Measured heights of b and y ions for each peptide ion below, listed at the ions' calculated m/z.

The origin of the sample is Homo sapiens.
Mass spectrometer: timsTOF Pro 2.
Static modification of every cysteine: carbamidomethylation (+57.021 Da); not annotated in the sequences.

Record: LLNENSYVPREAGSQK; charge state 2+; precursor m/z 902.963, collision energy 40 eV
419.225 100 y4
584.304 56 b5
619.305 31 y6
671.336 44 b6
872.458 49 y8
933.468 37 b8
1221.622 26 y11
1315.664 46 b11

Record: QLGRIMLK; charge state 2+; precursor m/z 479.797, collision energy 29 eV
260.197 31 y2
391.237 30 y3
455.272 23 b4
504.321 52 y4
568.357 45 b5
660.423 19 y5
699.397 100 b6
717.444 90 y6
812.481 61 b7
830.528 56 y7

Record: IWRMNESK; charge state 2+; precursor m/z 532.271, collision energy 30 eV
234.145 75 y2
300.171 67 b2
363.187 11 y3
456.272 80 b3
477.230 31 y4
587.312 70 b4
608.271 24 y5
701.355 57 b5
764.372 46 y6
830.398 100 b6
917.430 31 b7
950.451 42 y7

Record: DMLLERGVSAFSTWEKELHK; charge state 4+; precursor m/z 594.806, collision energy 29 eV
247.075 70 b2
284.172 63 y2
360.159 63 b3
397.256 17 y3
457.742 87 b8²⁺
526.298 48 y4
535.785 69 y8²⁺
579.301 93 y9²⁺
652.835 48 y10²⁺
653.827 61 b12²⁺
654.393 77 y5
688.354 100 y11²⁺
731.870 60 y12²⁺
781.404 83 y13²⁺
783.436 35 y6
797.390 35 b14²⁺
809.915 79 y14²⁺
815.408 60 b7
914.476 62 b8
925.959 71 b16²⁺
969.515 88 y7
1157.595 42 y9

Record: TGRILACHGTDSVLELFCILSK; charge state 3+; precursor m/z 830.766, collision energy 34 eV
347.229 58 y3
460.313 54 y4
483.751 81 b9²⁺
534.274 90 b10²⁺
541.346 32 b5
591.788 68 b11²⁺
620.344 77 y5
684.838 88 b13²⁺
741.380 62 b14²⁺
767.412 37 y6
772.413 77 b7
791.413 51 y14²⁺
805.901 73 b15²⁺
859.943 76 y15²⁺
862.443 100 b16²⁺
880.496 27 y7
909.472 67 b8
935.978 51 b17²⁺
1009.539 48 y8
1015.993 46 b18²⁺
1072.535 41 b19²⁺
1122.623 68 y9
1129.077 31 b20²⁺
1221.691 27 y10
1308.723 38 y11
1423.750 28 y12
1581.819 19 y14

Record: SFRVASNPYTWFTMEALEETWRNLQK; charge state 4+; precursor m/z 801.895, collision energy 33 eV
381.698 28 b7²⁺
430.225 53 b8²⁺
511.756 11 b9²⁺
537.788 12 y8²⁺
561.314 13 b5
562.280 30 b10²⁺
648.346 2 b6
655.320 29 b11²⁺
658.399 12 y5
658.852 17 y10²⁺
694.370 13 y11²⁺
728.854 14 b12²⁺
758.891 14 y12²⁺
762.389 100 b7
779.378 9 b13²⁺
824.412 21 y13²⁺
859.442 10 b8
874.935 32 y14²⁺
909.419 22 b15²⁺
945.526 8 y7
948.470 34 y15²⁺
1001.480 1 b17²⁺
1022.505 14 b9
1041.509 38 y16²⁺
1074.569 8 y8
1092.033 46 y17²⁺
1123.553 14 b10
1173.565 19 y18²⁺
1203.612 6 y9
1222.091 11 y19²⁺
1309.632 3 b11
1316.696 12 y10
1387.733 14 y11

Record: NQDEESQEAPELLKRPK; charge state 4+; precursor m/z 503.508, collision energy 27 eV
358.136 87 b3
487.178 59 b4
490.816 92 y8²⁺
528.362 56 y4
590.856 81 y10²⁺
616.221 45 b5
641.446 81 y5
754.530 64 y6
762.923 100 y13²⁺
980.625 68 y8

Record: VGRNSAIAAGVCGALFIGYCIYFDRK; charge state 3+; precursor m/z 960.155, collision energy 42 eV
303.214 70 y2
418.241 43 y3
498.783 56 b11²⁺
565.309 43 y4
585.310 6 b6
607.309 51 b13²⁺
611.290 100 y9²⁺
642.828 58 b14²⁺
698.394 22 b7
699.370 56 b15²⁺
728.373 32 y5
741.366 61 y11²⁺
769.432 30 b8
772.904 26 b16²⁺
797.908 51 y12²⁺
829.446 58 b17²⁺
840.469 24 b9
841.457 26 y6
861.937 5 y14²⁺
897.490 31 b10
941.953 33 y15²⁺
996.559 26 b11
1001.487 84 y7
1156.589 71 b12
1221.572 43 y9
1284.648 32 b14
1334.656 37 y10
1366.675 13 b25²⁺
1481.725 50 y11
1594.809 29 y12

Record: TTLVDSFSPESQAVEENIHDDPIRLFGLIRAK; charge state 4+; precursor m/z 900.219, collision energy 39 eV
316.187 49 b3
415.255 48 b4
530.282 46 b5
617.314 78 b6
642.419 60 y11²⁺
699.933 97 y12²⁺
757.446 75 y13²⁺
764.383 100 b7
851.415 60 b8
1283.831 17 y11
1374.227 39 y24²⁺

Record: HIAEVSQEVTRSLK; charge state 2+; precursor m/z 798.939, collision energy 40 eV
347.229 17 y3
451.230 87 b4
503.330 35 y4
550.298 58 b5
604.378 68 y5
832.489 50 y7
960.547 44 y8
993.500 46 b9
1047.579 73 y9
1146.648 54 y10
1250.649 55 b11
1275.690 54 y11
1346.727 72 y12
1459.812 100 y13

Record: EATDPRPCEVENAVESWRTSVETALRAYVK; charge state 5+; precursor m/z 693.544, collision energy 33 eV
246.181 100 y2
417.162 36 b4
575.335 35 y10²⁺
578.259 40 b10²⁺
636.383 24 y5
840.465 51 y14²⁺
921.552 20 y8
927.399 14 b8
948.502 35 y16²⁺
998.037 82 y17²⁺
1033.555 62 y18²⁺
1050.594 55 y9
1056.442 31 b9
1090.577 47 y19²⁺
1155.098 25 y20²⁺
1236.695 12 y11
1337.742 18 y12

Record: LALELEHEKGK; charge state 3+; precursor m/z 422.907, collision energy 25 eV
332.229 43 y3
461.272 44 y4
485.254 54 y8²⁺
541.796 38 y9²⁺
577.314 100 y10²⁺
598.331 43 y5
727.373 19 y6
840.457 57 y7
935.483 17 b8
969.500 18 y8
1082.584 42 y9